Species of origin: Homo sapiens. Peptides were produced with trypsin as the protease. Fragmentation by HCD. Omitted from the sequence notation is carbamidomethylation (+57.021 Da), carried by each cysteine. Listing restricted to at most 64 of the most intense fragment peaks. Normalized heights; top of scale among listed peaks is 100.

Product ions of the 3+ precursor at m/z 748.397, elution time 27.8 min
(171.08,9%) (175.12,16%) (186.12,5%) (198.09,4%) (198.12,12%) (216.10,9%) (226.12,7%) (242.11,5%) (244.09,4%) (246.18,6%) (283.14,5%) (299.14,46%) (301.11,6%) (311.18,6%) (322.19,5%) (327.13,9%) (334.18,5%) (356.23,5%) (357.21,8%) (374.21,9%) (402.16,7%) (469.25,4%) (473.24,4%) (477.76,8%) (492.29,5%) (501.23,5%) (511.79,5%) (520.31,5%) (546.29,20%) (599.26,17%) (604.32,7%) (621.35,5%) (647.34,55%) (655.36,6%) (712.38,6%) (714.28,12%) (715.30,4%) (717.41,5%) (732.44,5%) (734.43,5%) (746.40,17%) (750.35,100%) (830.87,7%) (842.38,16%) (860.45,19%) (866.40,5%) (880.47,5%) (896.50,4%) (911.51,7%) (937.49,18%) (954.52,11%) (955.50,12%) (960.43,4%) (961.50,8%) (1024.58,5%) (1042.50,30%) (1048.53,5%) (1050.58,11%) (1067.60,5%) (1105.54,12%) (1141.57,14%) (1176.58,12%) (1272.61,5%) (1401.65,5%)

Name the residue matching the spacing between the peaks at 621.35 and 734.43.
The gap comes to 113.08. The residue that fits is leucine or isoleucine (L/I), residue mass 113.08.

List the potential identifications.
- (carb)-KAGIAHLYGIAGSTNVTGDQVK, probability 99%

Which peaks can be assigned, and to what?
198.09 (int AGS-H2O) | 198.12 (b4-H2O 2+) | 216.10 (int AGS) | 226.12 (b2-NH3) | 246.18 (y2) | 283.14 (b3-NH3) | 301.11 (int GDQ) | 311.18 (b6 2+) | 322.19 (int IAH) | 334.18 (int LYG) | 356.23 (y3-H2O) | 357.21 (y3-NH3) | 402.16 (int TGDQ) | 469.25 (b9-NH3 2+) | 477.76 (b9 2+) | 546.29 (y5) | 604.32 (b6-NH3) | 621.35 (b6) | 647.34 (y6) | 717.41 (b7-NH3) | 734.43 (b7) | 746.40 (y7) | 860.45 (y8) | 937.49 (b9-NH3) | 954.52 (b9) | 961.50 (y9) | 1048.53 (y10) | 1050.58 (b10-NH3) | 1067.60 (b10) | 1105.54 (y11) | 1176.58 (y12)

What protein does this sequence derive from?
Fructose-1,6-bisphosphatase 1 (FBP1, P09467), residues 51 to 72.

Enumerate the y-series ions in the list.
y2, y5, y6, y7, y8, y9, y10, y11 and y12.